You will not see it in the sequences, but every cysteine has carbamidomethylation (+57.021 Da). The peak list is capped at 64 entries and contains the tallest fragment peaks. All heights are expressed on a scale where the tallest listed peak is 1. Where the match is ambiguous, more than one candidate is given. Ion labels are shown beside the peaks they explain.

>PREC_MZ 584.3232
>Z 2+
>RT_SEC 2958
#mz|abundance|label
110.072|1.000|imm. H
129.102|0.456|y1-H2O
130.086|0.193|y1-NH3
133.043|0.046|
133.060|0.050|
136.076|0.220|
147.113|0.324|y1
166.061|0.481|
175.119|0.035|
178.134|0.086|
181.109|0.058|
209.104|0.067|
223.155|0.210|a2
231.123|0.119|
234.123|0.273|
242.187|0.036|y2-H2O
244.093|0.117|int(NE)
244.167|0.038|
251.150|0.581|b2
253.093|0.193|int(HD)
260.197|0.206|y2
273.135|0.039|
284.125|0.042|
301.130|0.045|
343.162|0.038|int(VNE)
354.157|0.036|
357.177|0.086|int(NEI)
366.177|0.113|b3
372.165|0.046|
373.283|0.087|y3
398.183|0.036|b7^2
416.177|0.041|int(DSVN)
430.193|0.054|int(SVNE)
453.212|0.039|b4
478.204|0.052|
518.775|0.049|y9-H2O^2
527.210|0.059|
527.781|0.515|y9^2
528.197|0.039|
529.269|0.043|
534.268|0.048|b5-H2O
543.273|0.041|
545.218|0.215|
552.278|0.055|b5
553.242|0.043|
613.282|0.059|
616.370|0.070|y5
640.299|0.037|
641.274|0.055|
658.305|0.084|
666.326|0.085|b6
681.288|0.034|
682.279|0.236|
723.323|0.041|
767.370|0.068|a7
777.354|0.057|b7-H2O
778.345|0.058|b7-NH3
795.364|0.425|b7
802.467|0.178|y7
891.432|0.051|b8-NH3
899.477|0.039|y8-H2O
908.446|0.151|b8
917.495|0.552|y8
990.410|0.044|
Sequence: IHDSVNEIIK - very strong
Elemental formula: C51H86N14O17
Calculated mass: 1166.6295 Da
Error: +2.0 ppm
Matched intensity: 69%
Neutral mass: 1166.632 Da
Order not fixed by the main ion series: none

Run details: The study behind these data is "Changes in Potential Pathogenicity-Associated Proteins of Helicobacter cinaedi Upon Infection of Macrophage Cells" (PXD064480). The analysed material came from Helicobacter cinaedi CCUG 18818 = ATCC BAA-847. Proteome of Helicobacter cinaedi strain BAA-847 was profiled under standard culture conditions and after 24 h infection of M1-type macrophages derived from donor blood, to find proteins linked to pathogenicity and foam cell formation. Bacterial cells lysed in SDS/urea, reduced with DTT, alkylated with iodoacetamide, trypsin digested, StageTip desalted; nanoLC on 50 cm C18 column, Q Exactive HF-X DDA top-15 HCD; Mascot and X! Tandem search. Conditions of this sample: strain: ATCC BAA-847. The proteins were cleaved with trypsin.